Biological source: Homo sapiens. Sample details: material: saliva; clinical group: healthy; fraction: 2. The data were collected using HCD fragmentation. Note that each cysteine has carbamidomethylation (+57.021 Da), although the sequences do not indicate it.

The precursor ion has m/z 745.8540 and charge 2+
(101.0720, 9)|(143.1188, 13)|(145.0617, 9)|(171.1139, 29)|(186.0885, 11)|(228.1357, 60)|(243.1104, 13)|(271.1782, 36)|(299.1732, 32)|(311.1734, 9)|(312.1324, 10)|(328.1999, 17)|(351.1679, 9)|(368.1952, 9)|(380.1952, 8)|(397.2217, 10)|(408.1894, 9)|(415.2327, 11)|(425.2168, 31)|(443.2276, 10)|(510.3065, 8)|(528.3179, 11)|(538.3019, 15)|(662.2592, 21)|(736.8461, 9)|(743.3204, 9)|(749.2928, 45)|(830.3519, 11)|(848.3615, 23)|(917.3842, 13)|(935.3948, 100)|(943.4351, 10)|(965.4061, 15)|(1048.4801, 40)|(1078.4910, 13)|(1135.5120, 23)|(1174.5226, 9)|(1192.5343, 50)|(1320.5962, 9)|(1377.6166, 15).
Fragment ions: 143.1188 a2, 145.0617 GS internal, 171.1139 b2, 186.0885 GGA internal, 228.1357 b3, 243.1104 GGAG internal, 271.1782 a4, 299.1732 b4, 312.1324 SHS internal, 415.2327 a6, 425.2168 b6-H2O, 443.2276 b6, 538.3019 b7-H2O, 662.2592 y7, 736.8461 parent-H2O²⁺, 749.2928 y8, 830.3519 y9-H2O, 848.3615 y9, 917.3842 y10-H2O, 935.3948 y10, 1048.4801 y11, 1135.5120 y12, 1174.5226 y13-H2O, 1192.5343 y13, 1320.5962 y15, 1377.6166 y16
Peptide: LGGAGSISVSHSGMGSS
Match confidence: near certain
Chemical formula: C59H99N19O24S
Theoretical neutral mass: 1489.6831 Da
Error: +6.9 ppm
Share of listed intensity explained: 82%